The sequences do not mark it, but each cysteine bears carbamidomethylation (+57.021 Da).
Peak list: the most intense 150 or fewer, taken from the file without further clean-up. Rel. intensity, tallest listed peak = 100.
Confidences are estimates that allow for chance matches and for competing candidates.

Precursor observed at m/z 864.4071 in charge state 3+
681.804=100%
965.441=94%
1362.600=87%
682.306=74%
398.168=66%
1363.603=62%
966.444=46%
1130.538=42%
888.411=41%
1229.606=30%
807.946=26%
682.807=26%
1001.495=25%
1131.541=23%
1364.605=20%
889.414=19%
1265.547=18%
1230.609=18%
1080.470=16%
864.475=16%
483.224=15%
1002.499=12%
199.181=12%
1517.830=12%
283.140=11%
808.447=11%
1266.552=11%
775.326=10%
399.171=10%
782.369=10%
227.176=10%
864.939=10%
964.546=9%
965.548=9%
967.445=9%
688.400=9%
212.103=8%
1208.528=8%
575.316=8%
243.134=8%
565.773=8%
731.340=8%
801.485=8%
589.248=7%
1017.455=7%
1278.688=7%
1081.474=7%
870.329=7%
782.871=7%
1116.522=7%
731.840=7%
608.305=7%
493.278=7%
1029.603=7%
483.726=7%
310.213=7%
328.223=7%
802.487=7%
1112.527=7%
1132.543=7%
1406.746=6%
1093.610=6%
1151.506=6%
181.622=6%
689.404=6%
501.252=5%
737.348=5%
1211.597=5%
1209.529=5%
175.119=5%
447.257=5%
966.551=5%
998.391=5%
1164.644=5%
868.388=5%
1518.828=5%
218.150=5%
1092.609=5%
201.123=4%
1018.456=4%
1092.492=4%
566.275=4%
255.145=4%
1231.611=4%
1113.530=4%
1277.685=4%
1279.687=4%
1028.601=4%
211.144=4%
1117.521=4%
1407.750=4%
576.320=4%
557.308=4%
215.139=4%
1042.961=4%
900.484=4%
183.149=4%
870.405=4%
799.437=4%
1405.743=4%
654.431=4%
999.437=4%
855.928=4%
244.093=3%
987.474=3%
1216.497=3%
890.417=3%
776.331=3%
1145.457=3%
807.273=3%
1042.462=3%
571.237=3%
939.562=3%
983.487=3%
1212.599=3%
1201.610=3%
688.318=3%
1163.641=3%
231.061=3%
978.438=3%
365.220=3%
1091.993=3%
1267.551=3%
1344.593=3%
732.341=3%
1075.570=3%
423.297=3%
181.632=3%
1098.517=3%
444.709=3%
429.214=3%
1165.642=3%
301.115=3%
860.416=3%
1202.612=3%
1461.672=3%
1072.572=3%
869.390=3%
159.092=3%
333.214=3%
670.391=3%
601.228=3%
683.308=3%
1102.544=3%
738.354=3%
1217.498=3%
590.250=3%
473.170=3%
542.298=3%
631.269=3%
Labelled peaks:
y2	218.150
y3	365.220
y4	493.278
y5	608.305
y6	737.348
y7	868.388
y8	965.441
y8^2+	483.224
y9	1080.470
y10	1151.506
y11	1208.528
y12	1265.547
y13	1362.600
y13^2+	681.804
y14	1461.672
y14^2+	731.340
b2	231.061
b5	589.248
b6	775.326
b7	888.411
b7^2+	444.709
b8	1001.495
b8^2+	501.252
b9	1130.538
b9^2+	565.773
b10	1229.606
y2-17	201.123
y13-18	1344.593
b5-18	571.237
b7-18	870.405
b8-18	983.487
b9-18	1112.527
b10-18	1211.597
a7	860.416
a9	1102.544
a10	1201.610
int. PGG	212.103
int. IE-28	215.139
int. IE	243.134
int. DQ	244.093
int. PGGA	283.140
int. GGAD	301.115
int. PGGAD	398.168
int. EWL	429.214
int. DPME	473.170
int. EWLI	542.298
int. KEWL	557.308
int. PMEDQ	601.228
imm. W	159.092
int. PGGAD iso1	399.171
y8^2+ iso1	483.726
b9^2+ iso1	566.275
b5 iso1	590.250
y13^2+ iso1	682.306
y13^2+ iso2	682.807
y13^2+ iso3	683.308
y14^2+ iso1	731.840
y14^2+ iso2	732.341
y6 iso1	738.354
b6 iso1	776.331
y7 iso1	869.390
b7 iso1	889.414
b7 iso2	890.417
y8 iso1	966.444
y8 iso2	967.445
b8 iso1	1002.499
y9 iso1	1081.474
b9-18 iso1	1113.530
b9 iso1	1131.541
b9 iso2	1132.543
a10 iso1	1202.612
y11 iso1	1209.529
b10-18 iso1	1212.599
b10 iso1	1230.609
b10 iso2	1231.611
y12 iso1	1266.552
y12 iso2	1267.551
y13 iso1	1363.603
y13 iso2	1364.605
Matches: {"DDTKEWLIEVPGGADPMEDQFAK": "99%"}
Elemental formula: C114H171N27O40S; Precursor error: +3.8 ppm; Bonds covered: 18 of 22; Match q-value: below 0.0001; Order not shown by the fragments: T3-E5, A22-K23
Likely co-fragmented peptide: IITITGTQDQIQNAQYLLQNSVK [z=3] - b2 227.176, b3 328.223, y3 333.214, y4 447.257, y5 575.316, y6 688.400, y7 801.485, y8 964.546, y9 1092.609, y10 1163.641, y11 1277.685, y12 1405.743, y13 1518.828

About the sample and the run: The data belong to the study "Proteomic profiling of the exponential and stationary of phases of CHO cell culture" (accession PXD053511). The sample was obtained from Cricetulus griseus. Sample details: strain: CHO-K1GS (non-antibody producing); material: cell pellet; medium: CD FortiCHO with 4 mM L-glutamine; treatment: cycloheximide before harvest; dose: 100 µg/ml for 5 min; time: 96 h (exponential phase). Proteins were cut into peptides with trypsin. Fragment spectra were generated by HCD and measured on Orbitrap Eclipse.